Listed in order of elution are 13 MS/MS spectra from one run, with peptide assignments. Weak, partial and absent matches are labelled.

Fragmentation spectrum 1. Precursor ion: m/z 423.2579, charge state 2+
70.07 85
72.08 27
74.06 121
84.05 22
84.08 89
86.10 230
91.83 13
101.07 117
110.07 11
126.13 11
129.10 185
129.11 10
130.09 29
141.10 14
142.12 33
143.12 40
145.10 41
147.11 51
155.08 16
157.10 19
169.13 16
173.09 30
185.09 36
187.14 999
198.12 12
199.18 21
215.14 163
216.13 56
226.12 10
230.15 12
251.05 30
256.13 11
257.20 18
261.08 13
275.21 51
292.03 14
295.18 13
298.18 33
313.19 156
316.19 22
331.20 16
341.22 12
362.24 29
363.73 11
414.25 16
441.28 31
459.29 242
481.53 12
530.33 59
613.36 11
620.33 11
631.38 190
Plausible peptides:
#1 TLTAPSKK [95%]
Error: -0.7 ppm
Residues the ladder does not order: T1-L2
Fragment assignments:
70.07 85 immonium P
72.08 27 n/a
74.06 121 a1
84.05 22 n/a
84.08 89 immonium K-NH3
86.10 230 immonium L/I
91.83 13 n/a
101.07 117 n/a
110.07 11 n/a
126.13 11 n/a
129.10 185 y1-H2O
129.11 10 n/a
130.09 29 y1-NH3
141.10 14 n/a
142.12 33 n/a
143.12 40 n/a
145.10 41 int. TA-CO
147.11 51 y1
155.08 16 int. TA-H2O
157.10 19 int. PS-CO
169.13 16 n/a
173.09 30 int. TA
185.09 36 int. PS
187.14 999 a2
198.12 12 int. SK-H2O
199.18 21 n/a
215.14 163 b2
216.13 56 int. SK
226.12 10 n/a
230.15 12 y4(2+)
251.05 30 n/a
256.13 11 int. APS
257.20 18 y2-H2O
261.08 13 n/a
275.21 51 y2
292.03 14 n/a
295.18 13 int. PSK-H2O
298.18 33 b3-H2O
313.19 156 int. PSK
316.19 22 b3
331.20 16 n/a
341.22 12 n/a
362.24 29 y3
363.73 11 y7-H2O(2+)
414.25 16 precursor-H2O(2+)
441.28 31 y4-H2O
459.29 242 y4
481.53 12 n/a
530.33 59 y5
613.36 11 y6-H2O
620.33 11 n/a
631.38 190 y6

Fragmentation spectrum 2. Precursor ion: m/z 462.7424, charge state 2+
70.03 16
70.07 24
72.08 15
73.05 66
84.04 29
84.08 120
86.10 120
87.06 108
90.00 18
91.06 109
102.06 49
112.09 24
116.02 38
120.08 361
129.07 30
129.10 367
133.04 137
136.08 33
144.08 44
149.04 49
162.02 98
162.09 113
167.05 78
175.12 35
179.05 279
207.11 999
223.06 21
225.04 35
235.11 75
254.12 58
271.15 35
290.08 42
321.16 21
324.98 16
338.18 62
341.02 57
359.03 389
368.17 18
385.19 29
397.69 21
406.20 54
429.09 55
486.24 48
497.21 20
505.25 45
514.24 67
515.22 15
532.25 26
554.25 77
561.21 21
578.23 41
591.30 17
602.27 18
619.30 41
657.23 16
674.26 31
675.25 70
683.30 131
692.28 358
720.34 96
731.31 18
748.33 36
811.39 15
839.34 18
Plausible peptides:
#1 IKESEYR [75%]
Fragment assignments:
70.03 16 n/a
70.07 24 n/a
72.08 15 n/a
73.05 66 n/a
84.04 29 immonium E-H2O
84.08 120 immonium K-NH3
86.10 120 immonium L/I
87.06 108 n/a
90.00 18 n/a
91.06 109 n/a
102.06 49 immonium E
112.09 24 immonium R-NH3
116.02 38 n/a
120.08 361 n/a
129.07 30 n/a
129.10 367 n/a
133.04 137 n/a
136.08 33 immonium Y
144.08 44 n/a
149.04 49 n/a
162.02 98 n/a
162.09 113 n/a
167.05 78 n/a
175.12 35 y1
179.05 279 n/a
207.11 999 n/a
223.06 21 n/a
225.04 35 n/a
235.11 75 n/a
254.12 58 n/a
271.15 35 n/a
290.08 42 n/a
321.16 21 y2-NH3
324.98 16 n/a
338.18 62 y2
341.02 57 n/a
359.03 389 n/a
368.17 18 n/a
385.19 29 n/a
397.69 21 y6-NH3(2+)
406.20 54 y6(2+)
429.09 55 n/a
486.24 48 n/a
497.21 20 n/a
505.25 45 n/a
514.24 67 n/a
515.22 15 n/a
532.25 26 n/a
554.25 77 y4
561.21 21 n/a
578.23 41 n/a
591.30 17 n/a
602.27 18 n/a
619.30 41 n/a
657.23 16 n/a
674.26 31 n/a
675.25 70 n/a
683.30 131 y5
692.28 358 n/a
720.34 96 n/a
731.31 18 n/a
748.33 36 n/a
811.39 15 y6
839.34 18 n/a

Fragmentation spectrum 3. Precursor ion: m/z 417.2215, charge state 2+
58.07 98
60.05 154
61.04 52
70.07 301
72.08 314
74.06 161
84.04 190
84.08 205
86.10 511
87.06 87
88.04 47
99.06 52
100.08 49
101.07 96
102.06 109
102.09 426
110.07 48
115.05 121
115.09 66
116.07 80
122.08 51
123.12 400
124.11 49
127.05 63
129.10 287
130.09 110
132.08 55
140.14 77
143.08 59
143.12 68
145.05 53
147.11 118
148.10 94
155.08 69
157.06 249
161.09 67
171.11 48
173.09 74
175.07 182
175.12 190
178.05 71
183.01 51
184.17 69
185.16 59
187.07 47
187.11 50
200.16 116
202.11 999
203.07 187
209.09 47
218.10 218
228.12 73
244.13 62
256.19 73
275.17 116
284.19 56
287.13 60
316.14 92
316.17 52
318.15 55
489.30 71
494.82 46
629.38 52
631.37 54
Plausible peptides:
#1 SDAATLGAK [45%]
Fragment assignments:
58.07 98 n/a
60.05 154 a1
61.04 52 n/a
70.07 301 n/a
72.08 314 n/a
74.06 161 immonium T
84.04 190 n/a
84.08 205 immonium K-NH3
86.10 511 immonium L/I
87.06 87 n/a
88.04 47 immonium D
99.06 52 n/a
100.08 49 n/a
101.07 96 n/a
102.06 109 n/a
102.09 426 n/a
110.07 48 n/a
115.05 121 n/a
115.09 66 n/a
116.07 80 n/a
122.08 51 n/a
123.12 400 n/a
124.11 49 n/a
127.05 63 n/a
129.10 287 y1-H2O
130.09 110 y1-NH3
132.08 55 n/a
140.14 77 n/a
143.08 59 n/a
143.12 68 n/a
145.05 53 n/a
147.11 118 y1
148.10 94 n/a
155.08 69 n/a
157.06 249 n/a
161.09 67 n/a
171.11 48 n/a
173.09 74 n/a
175.07 182 a2
175.12 190 n/a
178.05 71 n/a
183.01 51 n/a
184.17 69 n/a
185.16 59 n/a
187.07 47 n/a
187.11 50 n/a
200.16 116 n/a
202.11 999 n/a
203.07 187 b2
209.09 47 n/a
218.10 218 n/a
228.12 73 n/a
244.13 62 n/a
256.19 73 n/a
275.17 116 y3
284.19 56 n/a
287.13 60 n/a
316.14 92 n/a
316.17 52 n/a
318.15 55 n/a
489.30 71 y5
494.82 46 n/a
629.38 52 n/a
631.37 54 y7

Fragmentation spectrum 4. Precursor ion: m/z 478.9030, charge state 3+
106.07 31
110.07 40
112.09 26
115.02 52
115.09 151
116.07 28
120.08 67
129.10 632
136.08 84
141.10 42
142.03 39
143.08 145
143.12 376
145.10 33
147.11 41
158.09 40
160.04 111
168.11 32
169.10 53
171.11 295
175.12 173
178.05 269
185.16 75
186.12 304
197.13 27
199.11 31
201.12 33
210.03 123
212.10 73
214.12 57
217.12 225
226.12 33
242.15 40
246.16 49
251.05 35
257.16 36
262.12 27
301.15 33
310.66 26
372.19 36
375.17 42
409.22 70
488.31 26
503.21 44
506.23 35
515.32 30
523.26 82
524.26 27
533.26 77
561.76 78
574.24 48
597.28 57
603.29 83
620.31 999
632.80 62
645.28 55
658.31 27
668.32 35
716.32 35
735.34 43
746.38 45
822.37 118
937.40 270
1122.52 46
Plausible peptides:
#1 VAAAGKDSDPNYAR [99%]
Error: -1.9 ppm
Residues the ladder does not order: G5-K6
Fragment assignments:
106.07 31 n/a
110.07 40 n/a
112.09 26 immonium R-NH3
115.02 52 n/a
115.09 151 int. AA-CO
116.07 28 n/a
120.08 67 n/a
129.10 632 n/a
136.08 84 immonium Y
141.10 42 n/a
142.03 39 n/a
143.08 145 int. AA
143.12 376 a2
145.10 33 n/a
147.11 41 n/a
158.09 40 y1-NH3
160.04 111 n/a
168.11 32 n/a
169.10 53 n/a
171.11 295 b2
175.12 173 y1
178.05 269 n/a
185.16 75 n/a
186.12 304 int. GK
197.13 27 n/a
199.11 31 n/a
201.12 33 n/a
210.03 123 n/a
212.10 73 int. PN
214.12 57 int. AAA
217.12 225 n/a
226.12 33 n/a
242.15 40 b3
246.16 49 y2
251.05 35 n/a
257.16 36 int. AGK
262.12 27 n/a
301.15 33 int. GKD
310.66 26 y5(2+)
372.19 36 int. AGKD
375.17 42 int. PNY
409.22 70 y3
488.31 26 n/a
503.21 44 n/a
506.23 35 y4-NH3
515.32 30 n/a
523.26 82 y4
524.26 27 n/a
533.26 77 n/a
561.76 78 y10(2+)
574.24 48 n/a
597.28 57 y11(2+)
603.29 83 y5-NH3
620.31 999 y5
632.80 62 y12(2+)
645.28 55 n/a
658.31 27 n/a
668.32 35 y13(2+)
716.32 35 n/a
735.34 43 y6
746.38 45 n/a
822.37 118 y7
937.40 270 y8
1122.52 46 y10

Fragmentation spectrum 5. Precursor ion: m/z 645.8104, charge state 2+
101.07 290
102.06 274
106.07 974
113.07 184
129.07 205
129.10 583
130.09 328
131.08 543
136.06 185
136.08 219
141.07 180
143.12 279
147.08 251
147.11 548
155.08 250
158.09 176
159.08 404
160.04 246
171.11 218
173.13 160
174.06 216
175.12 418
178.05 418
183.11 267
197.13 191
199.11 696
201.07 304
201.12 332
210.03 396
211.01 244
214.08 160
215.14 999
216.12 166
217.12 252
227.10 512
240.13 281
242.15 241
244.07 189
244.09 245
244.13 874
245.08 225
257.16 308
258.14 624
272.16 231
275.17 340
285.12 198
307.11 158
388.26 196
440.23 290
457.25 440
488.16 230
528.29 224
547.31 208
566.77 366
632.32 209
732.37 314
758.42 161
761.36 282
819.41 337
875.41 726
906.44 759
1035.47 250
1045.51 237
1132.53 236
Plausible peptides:
#1 SAPESSGFAPGQR [90%]
Error: +4.8 ppm
Residues the ladder does not order: S1-A2, G7-F8, P10-Q12
Fragment assignments:
101.07 290 immonium Q
102.06 274 immonium E
106.07 974 n/a
113.07 184 n/a
129.07 205 n/a
129.10 583 n/a
130.09 328 n/a
131.08 543 a2
136.06 185 n/a
136.08 219 n/a
141.07 180 b2-H2O
143.12 279 n/a
147.08 251 n/a
147.11 548 n/a
155.08 250 n/a
158.09 176 y1-NH3
159.08 404 b2
160.04 246 n/a
171.11 218 n/a
173.13 160 n/a
174.06 216 n/a
175.12 418 y1
178.05 418 n/a
183.11 267 n/a
197.13 191 n/a
199.11 696 n/a
201.07 304 n/a
201.12 332 n/a
210.03 396 n/a
211.01 244 n/a
214.08 160 n/a
215.14 999 n/a
216.12 166 n/a
217.12 252 n/a
227.10 512 n/a
240.13 281 n/a
242.15 241 n/a
244.07 189 n/a
244.09 245 n/a
244.13 874 n/a
245.08 225 n/a
257.16 308 n/a
258.14 624 n/a
272.16 231 n/a
275.17 340 n/a
285.12 198 n/a
307.11 158 n/a
388.26 196 n/a
440.23 290 y4-NH3
457.25 440 y4
488.16 230 n/a
528.29 224 y5
547.31 208 n/a
566.77 366 y11(2+)
632.32 209 n/a
732.37 314 y7
758.42 161 n/a
761.36 282 n/a
819.41 337 y8
875.41 726 n/a
906.44 759 y9
1035.47 250 y10
1045.51 237 n/a
1132.53 236 y11

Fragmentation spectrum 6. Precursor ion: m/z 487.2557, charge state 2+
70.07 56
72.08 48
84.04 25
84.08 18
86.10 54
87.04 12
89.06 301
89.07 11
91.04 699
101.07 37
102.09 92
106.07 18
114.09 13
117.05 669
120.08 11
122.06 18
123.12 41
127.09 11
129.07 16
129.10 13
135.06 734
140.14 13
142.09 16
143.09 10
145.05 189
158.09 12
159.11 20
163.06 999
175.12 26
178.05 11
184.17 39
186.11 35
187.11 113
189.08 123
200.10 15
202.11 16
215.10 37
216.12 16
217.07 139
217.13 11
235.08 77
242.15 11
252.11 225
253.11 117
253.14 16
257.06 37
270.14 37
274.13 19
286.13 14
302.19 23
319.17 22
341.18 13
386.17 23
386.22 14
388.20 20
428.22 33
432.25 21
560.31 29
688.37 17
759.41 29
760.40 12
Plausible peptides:
#1 DVAQQLSGR [80%]
Fragment assignments:
70.07 56 n/a
72.08 48 immonium V
84.04 25 immonium Q-NH3
84.08 18 n/a
86.10 54 immonium L/I
87.04 12 n/a
89.06 301 n/a
89.07 11 n/a
91.04 699 n/a
101.07 37 immonium Q
102.09 92 n/a
106.07 18 n/a
114.09 13 n/a
117.05 669 n/a
120.08 11 n/a
122.06 18 n/a
123.12 41 n/a
127.09 11 n/a
129.07 16 n/a
129.10 13 n/a
135.06 734 n/a
140.14 13 n/a
142.09 16 n/a
143.09 10 n/a
145.05 189 n/a
158.09 12 y1-NH3
159.11 20 n/a
163.06 999 n/a
175.12 26 y1
178.05 11 n/a
184.17 39 n/a
186.11 35 n/a
187.11 113 a2
189.08 123 n/a
200.10 15 n/a
202.11 16 n/a
215.10 37 b2
216.12 16 n/a
217.07 139 n/a
217.13 11 n/a
235.08 77 n/a
242.15 11 n/a
252.11 225 n/a
253.11 117 n/a
253.14 16 n/a
257.06 37 n/a
270.14 37 n/a
274.13 19 n/a
286.13 14 n/a
302.19 23 n/a
319.17 22 y3
341.18 13 n/a
386.17 23 n/a
386.22 14 n/a
388.20 20 n/a
428.22 33 n/a
432.25 21 y4
560.31 29 y5
688.37 17 y6
759.41 29 y7
760.40 12 n/a

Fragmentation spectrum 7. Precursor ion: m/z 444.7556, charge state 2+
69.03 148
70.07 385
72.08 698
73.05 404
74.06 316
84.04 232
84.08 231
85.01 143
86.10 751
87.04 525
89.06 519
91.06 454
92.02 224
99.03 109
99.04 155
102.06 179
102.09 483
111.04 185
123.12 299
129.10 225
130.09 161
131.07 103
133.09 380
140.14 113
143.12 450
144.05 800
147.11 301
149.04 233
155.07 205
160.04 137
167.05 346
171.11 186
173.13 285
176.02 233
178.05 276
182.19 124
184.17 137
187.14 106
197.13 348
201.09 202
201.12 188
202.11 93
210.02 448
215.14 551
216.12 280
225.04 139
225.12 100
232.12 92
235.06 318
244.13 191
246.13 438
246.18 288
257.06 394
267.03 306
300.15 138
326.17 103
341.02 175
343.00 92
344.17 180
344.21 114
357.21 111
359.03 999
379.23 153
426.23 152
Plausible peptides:
#1 ELTVAEVK [25%]
Fragment assignments:
69.03 148 n/a
70.07 385 n/a
72.08 698 immonium V
73.05 404 n/a
74.06 316 immonium T
84.04 232 immonium E-H2O
84.08 231 immonium K-NH3
85.01 143 n/a
86.10 751 immonium L/I
87.04 525 n/a
89.06 519 n/a
91.06 454 n/a
92.02 224 n/a
99.03 109 n/a
99.04 155 n/a
102.06 179 a1
102.09 483 n/a
111.04 185 n/a
123.12 299 n/a
129.10 225 y1-H2O
130.09 161 y1-NH3
131.07 103 n/a
133.09 380 n/a
140.14 113 n/a
143.12 450 n/a
144.05 800 n/a
147.11 301 y1
149.04 233 n/a
155.07 205 n/a
160.04 137 n/a
167.05 346 n/a
171.11 186 n/a
173.13 285 n/a
176.02 233 n/a
178.05 276 n/a
182.19 124 n/a
184.17 137 n/a
187.14 106 n/a
197.13 348 n/a
201.09 202 n/a
201.12 188 n/a
202.11 93 n/a
210.02 448 n/a
215.14 551 a2
216.12 280 n/a
225.04 139 n/a
225.12 100 b2-H2O
232.12 92 n/a
235.06 318 n/a
244.13 191 n/a
246.13 438 n/a
246.18 288 y2
257.06 394 n/a
267.03 306 n/a
300.15 138 n/a
326.17 103 b3-H2O
341.02 175 n/a
343.00 92 n/a
344.17 180 n/a
344.21 114 n/a
357.21 111 y3-H2O
359.03 999 n/a
379.23 153 n/a
426.23 152 n/a

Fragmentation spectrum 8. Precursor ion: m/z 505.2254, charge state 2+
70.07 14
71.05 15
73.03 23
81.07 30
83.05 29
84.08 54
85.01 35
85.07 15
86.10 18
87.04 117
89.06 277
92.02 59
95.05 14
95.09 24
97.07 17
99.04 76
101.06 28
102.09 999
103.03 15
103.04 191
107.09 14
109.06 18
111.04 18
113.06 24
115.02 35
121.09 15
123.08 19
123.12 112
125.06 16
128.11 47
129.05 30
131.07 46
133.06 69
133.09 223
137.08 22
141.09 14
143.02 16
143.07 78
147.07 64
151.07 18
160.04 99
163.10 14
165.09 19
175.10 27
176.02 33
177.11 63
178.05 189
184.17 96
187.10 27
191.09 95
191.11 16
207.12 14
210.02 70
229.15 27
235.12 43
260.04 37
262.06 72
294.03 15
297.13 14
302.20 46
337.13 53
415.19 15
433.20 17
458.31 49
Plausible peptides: unidentified

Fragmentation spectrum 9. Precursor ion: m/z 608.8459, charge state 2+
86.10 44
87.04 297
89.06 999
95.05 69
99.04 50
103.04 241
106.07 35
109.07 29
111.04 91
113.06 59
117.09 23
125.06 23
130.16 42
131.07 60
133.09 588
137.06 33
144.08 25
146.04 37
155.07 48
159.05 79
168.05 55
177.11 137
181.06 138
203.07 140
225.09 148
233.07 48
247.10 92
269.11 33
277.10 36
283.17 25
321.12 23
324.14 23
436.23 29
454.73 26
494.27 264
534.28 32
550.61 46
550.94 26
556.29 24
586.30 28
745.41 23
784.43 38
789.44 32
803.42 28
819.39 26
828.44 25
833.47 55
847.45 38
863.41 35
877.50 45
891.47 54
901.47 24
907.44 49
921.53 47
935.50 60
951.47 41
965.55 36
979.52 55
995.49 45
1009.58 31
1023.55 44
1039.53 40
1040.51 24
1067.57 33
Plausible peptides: unknown

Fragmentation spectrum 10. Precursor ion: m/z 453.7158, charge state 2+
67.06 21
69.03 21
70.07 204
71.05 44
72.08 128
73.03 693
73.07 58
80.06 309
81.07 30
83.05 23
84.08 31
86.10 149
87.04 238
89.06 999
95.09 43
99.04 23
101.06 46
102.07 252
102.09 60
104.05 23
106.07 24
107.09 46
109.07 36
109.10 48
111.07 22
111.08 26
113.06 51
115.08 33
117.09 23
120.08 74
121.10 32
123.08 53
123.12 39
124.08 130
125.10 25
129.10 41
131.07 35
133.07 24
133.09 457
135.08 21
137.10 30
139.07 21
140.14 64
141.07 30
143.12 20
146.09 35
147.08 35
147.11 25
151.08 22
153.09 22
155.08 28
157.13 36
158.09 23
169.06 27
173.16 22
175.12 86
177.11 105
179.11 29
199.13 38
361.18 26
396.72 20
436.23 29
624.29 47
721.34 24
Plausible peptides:
#1 ANPGMFNR [90%]
Error: -0.8 ppm
Residues the ladder does not order: A1-N2, G4-M5, F6-N7
Fragment assignments:
67.06 21 n/a
69.03 21 n/a
70.07 204 immonium P
71.05 44 n/a
72.08 128 n/a
73.03 693 n/a
73.07 58 n/a
80.06 309 n/a
81.07 30 n/a
83.05 23 n/a
84.08 31 n/a
86.10 149 n/a
87.04 238 n/a
89.06 999 n/a
95.09 43 n/a
99.04 23 n/a
101.06 46 n/a
102.07 252 n/a
102.09 60 n/a
104.05 23 immonium M
106.07 24 n/a
107.09 46 n/a
109.07 36 n/a
109.10 48 n/a
111.07 22 n/a
111.08 26 n/a
113.06 51 n/a
115.08 33 n/a
117.09 23 n/a
120.08 74 immonium F
121.10 32 n/a
123.08 53 n/a
123.12 39 n/a
124.08 130 n/a
125.10 25 n/a
129.10 41 n/a
131.07 35 n/a
133.07 24 n/a
133.09 457 n/a
135.08 21 n/a
137.10 30 n/a
139.07 21 n/a
140.14 64 n/a
141.07 30 n/a
143.12 20 n/a
146.09 35 n/a
147.08 35 n/a
147.11 25 n/a
151.08 22 n/a
153.09 22 n/a
155.08 28 n/a
157.13 36 n/a
158.09 23 a2
169.06 27 b2-NH3
173.16 22 n/a
175.12 86 y1
177.11 105 n/a
179.11 29 n/a
199.13 38 n/a
361.18 26 y6(2+)
396.72 20 n/a
436.23 29 y3
624.29 47 y5
721.34 24 y6

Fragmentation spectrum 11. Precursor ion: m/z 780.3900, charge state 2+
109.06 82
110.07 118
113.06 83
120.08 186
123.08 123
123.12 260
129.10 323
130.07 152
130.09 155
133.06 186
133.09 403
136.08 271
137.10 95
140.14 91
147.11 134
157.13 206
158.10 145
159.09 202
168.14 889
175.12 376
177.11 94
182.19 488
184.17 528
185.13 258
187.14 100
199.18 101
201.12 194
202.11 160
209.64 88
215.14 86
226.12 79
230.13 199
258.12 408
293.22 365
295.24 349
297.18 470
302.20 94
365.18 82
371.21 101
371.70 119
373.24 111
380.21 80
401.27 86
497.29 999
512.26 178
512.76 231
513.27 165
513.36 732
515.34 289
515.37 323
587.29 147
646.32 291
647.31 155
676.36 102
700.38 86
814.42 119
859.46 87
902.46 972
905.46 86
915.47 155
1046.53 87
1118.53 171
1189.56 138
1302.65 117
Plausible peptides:
#1 WALATDPETLESAR [90%]
Error: +1.7 ppm
Residues the ladder does not order: W1-A2, T5-D6, P7-E8, T9-A13
Fragment assignments:
109.06 82 n/a
110.07 118 n/a
113.06 83 n/a
120.08 186 n/a
123.08 123 n/a
123.12 260 n/a
129.10 323 n/a
130.07 152 n/a
130.09 155 n/a
133.06 186 n/a
133.09 403 n/a
136.08 271 n/a
137.10 95 n/a
140.14 91 n/a
147.11 134 n/a
157.13 206 n/a
158.10 145 y1-NH3
159.09 202 immonium W
168.14 889 n/a
175.12 376 y1
177.11 94 n/a
182.19 488 n/a
184.17 528 n/a
185.13 258 n/a
187.14 100 n/a
199.18 101 n/a
201.12 194 n/a
202.11 160 n/a
209.64 88 n/a
215.14 86 n/a
226.12 79 n/a
230.13 199 a2
258.12 408 b2
293.22 365 n/a
295.24 349 n/a
297.18 470 n/a
302.20 94 n/a
365.18 82 n/a
371.21 101 b3
371.70 119 n/a
373.24 111 n/a
380.21 80 n/a
401.27 86 n/a
497.29 999 n/a
512.26 178 n/a
512.76 231 n/a
513.27 165 n/a
513.36 732 n/a
515.34 289 n/a
515.37 323 n/a
587.29 147 n/a
646.32 291 n/a
647.31 155 n/a
676.36 102 y6
700.38 86 n/a
814.42 119 n/a
859.46 87 n/a
902.46 972 y8
905.46 86 n/a
915.47 155 n/a
1046.53 87 n/a
1118.53 171 y10
1189.56 138 y11
1302.65 117 y12

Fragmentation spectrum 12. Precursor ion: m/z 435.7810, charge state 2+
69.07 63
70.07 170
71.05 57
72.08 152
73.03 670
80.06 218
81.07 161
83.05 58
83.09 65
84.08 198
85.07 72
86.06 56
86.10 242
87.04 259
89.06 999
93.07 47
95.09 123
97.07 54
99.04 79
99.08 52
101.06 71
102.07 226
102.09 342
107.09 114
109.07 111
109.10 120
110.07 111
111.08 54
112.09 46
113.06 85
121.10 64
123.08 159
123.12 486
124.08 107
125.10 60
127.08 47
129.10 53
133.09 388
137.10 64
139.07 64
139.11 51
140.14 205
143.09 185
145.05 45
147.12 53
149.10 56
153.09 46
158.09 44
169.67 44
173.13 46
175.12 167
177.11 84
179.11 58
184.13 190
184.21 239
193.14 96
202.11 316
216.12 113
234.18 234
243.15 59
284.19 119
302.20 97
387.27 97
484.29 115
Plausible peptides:
#1 RVIDLVR [65%]
Fragment assignments:
69.07 63 n/a
70.07 170 n/a
71.05 57 n/a
72.08 152 immonium V
73.03 670 n/a
80.06 218 n/a
81.07 161 n/a
83.05 58 n/a
83.09 65 n/a
84.08 198 n/a
85.07 72 n/a
86.06 56 n/a
86.10 242 immonium L/I
87.04 259 n/a
89.06 999 n/a
93.07 47 n/a
95.09 123 n/a
97.07 54 n/a
99.04 79 n/a
99.08 52 n/a
101.06 71 n/a
102.07 226 n/a
102.09 342 n/a
107.09 114 n/a
109.07 111 n/a
109.10 120 n/a
110.07 111 n/a
111.08 54 n/a
112.09 46 immonium R-NH3
113.06 85 n/a
121.10 64 n/a
123.08 159 n/a
123.12 486 n/a
124.08 107 n/a
125.10 60 n/a
127.08 47 n/a
129.10 53 n/a
133.09 388 n/a
137.10 64 n/a
139.07 64 n/a
139.11 51 n/a
140.14 205 n/a
143.09 185 n/a
145.05 45 n/a
147.12 53 n/a
149.10 56 n/a
153.09 46 n/a
158.09 44 y1-NH3
169.67 44 n/a
173.13 46 n/a
175.12 167 y1
177.11 84 n/a
179.11 58 n/a
184.13 190 n/a
184.21 239 n/a
193.14 96 n/a
202.11 316 n/a
216.12 113 n/a
234.18 234 n/a
243.15 59 n/a
284.19 119 n/a
302.20 97 n/a
387.27 97 y3
484.29 115 b4

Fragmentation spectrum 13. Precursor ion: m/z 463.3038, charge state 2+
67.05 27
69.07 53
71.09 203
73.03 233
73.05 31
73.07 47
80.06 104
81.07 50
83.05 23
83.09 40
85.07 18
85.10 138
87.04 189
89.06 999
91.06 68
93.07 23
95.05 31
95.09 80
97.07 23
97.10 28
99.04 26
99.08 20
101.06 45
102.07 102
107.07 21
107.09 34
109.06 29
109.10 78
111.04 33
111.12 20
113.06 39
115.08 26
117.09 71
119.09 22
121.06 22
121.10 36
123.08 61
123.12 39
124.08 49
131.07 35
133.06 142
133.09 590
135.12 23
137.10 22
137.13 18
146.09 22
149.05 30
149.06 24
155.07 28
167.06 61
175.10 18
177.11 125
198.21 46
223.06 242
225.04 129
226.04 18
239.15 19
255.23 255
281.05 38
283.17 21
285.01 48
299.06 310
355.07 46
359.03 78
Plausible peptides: not identified

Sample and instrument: The sample was taken from Mycolicibacterium smegmatis MC2 155. Sample details: strain: MC2155; treatment: anti-FLAG co-immunoprecipitation. Proteolytic enzyme: trypsin. Mass spectrometer used: Q Exactive.